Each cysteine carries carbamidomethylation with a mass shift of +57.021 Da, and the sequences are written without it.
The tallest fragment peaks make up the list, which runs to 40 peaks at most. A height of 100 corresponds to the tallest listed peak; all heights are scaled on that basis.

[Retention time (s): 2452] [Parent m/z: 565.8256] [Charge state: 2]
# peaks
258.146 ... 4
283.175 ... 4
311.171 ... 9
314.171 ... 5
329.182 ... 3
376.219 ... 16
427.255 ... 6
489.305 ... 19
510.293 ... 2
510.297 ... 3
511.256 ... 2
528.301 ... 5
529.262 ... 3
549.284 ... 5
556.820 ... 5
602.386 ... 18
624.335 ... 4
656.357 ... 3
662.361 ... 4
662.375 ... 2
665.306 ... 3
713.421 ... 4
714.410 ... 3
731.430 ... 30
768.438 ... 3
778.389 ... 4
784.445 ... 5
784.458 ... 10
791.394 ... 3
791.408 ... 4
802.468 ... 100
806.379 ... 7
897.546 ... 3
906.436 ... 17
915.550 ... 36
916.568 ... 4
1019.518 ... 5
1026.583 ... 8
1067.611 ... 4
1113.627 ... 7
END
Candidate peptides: {"NTIAQ(+0.98)ILTQK": "high"}
Formula: C49H87N13O17
Calculated mass: 1129.6343 Da
Precursor error: +2.1 ppm
Matched intensity: 73%
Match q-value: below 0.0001
Order not shown by the fragments: N1-T2, T8-K10
Annotated peaks: 376.22 (y3 +TQK); 489.31 (y4 +L); 602.39 (y5 +I); 731.43 (y6 +Q(+0.98)); 802.47 (y7 +A); 915.55 (y8 +I); 329.18 (b3 +NTI); 529.26 (b5 +AQ(+0.98)); 258.15 (y2-NH3); 713.42 (y6-H2O); 714.41 (y6-NH3); 784.46 (y7-H2O); 897.55 (y8-H2O); 311.17 (b3-H2O); 511.26 (b5-H2O); 624.34 (b6-H2O); 556.82 (prec-H2O(2+)); 314.17 (IAQ(+0.98) internal); 427.26 (IAQ(+0.98)I internal)

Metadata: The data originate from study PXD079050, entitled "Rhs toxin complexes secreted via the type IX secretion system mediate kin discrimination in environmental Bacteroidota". The biological source of the sample is Chryseobacterium nematophagum. Protease used: trypsin. The mass spectrometer was timsTOF HT.